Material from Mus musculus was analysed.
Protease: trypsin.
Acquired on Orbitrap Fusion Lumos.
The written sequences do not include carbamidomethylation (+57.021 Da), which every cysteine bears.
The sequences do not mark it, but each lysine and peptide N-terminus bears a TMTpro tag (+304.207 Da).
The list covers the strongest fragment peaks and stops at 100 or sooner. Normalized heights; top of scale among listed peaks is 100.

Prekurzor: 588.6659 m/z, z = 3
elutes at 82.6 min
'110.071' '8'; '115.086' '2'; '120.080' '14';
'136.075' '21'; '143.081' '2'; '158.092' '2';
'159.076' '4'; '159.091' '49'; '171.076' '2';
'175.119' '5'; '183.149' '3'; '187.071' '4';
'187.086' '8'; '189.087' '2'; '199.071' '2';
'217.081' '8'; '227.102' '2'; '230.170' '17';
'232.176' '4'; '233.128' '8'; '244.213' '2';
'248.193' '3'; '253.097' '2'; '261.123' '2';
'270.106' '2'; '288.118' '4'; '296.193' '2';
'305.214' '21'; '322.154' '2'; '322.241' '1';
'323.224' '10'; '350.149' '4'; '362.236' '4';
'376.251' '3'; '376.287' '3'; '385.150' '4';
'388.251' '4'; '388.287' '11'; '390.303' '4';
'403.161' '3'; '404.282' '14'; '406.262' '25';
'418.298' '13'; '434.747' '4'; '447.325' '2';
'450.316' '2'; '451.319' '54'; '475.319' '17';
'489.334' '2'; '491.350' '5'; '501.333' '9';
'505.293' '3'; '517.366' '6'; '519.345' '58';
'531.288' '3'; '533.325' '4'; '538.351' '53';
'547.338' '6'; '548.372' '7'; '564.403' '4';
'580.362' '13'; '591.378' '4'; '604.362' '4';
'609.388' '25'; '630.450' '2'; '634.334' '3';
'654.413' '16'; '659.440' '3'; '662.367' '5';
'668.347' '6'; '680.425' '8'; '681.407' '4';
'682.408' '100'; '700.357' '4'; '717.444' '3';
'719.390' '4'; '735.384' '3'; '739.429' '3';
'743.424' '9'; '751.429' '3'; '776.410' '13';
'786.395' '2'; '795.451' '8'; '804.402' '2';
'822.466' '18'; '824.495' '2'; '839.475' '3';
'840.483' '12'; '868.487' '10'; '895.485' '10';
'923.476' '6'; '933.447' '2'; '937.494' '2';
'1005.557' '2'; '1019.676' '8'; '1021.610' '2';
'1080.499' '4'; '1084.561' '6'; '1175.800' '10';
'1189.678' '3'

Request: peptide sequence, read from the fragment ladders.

Precursor (3+) at m/z 588.6659: neutral mass 1762.976 Da.

y ions in order from the C-terminus, measured from water plus a proton (19.018):
y1 451.319: +432.301 = K(+304.21)
y2 538.351: +87.032 = S
y3 609.388: +71.037 = A
y4 680.425: +71.037 = A
y5 795.451: +115.026 = D
Difference between MH+ and the last y ion: 968.53 = an unresolved gap

The b series is read from the N-terminus and starts from a proton (1.007):
b1 406.262: +405.255 = T with the terminal +304.21
b2 519.345: +113.083 = L/I
b3 682.408: +163.063 = Y
b4 868.487: +186.079 = W
b6 1084.561: +216.074 = a gap consistent with D + T, or E + S

From b 868.487, y 795.451 and the neutral mass: 101.05 = T

matched_peptide = TIYWTDAASK; calculated_mass = 1762.975 Da. Note that the steps do not separate L from I.

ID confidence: 99%
Peaks accounted for: [(115.09, "int AA-CO"), (136.08, "immonium Y"), (143.08, "int AA"), (159.08, "int AS"), (159.09, "immonium W"), (187.07, "int DA"), (189.09, "int TD-CO"), (199.07, "int TD-H2O"), (217.08, "int TD"), (270.11, "int TDA-H2O"), (288.12, "int TDA"), (296.19, "y3-H2O²⁺"), (305.21, "tag ion"), (322.15, "int YW-CO"), (350.15, "int YW"), (385.15, "int WTD-H2O"), (403.16, "int WTD"), (406.26, "b1"), (451.32, "y1"), (491.35, "a2"), (501.33, "b2-H2O"), (519.35, "b2"), (538.35, "y2"), (591.38, "y3-H2O"), (609.39, "y3"), (654.41, "a3"), (680.43, "y4"), (682.41, "b3"), (795.45, "y5"), (868.49, "b4"), (1084.56, "b6")]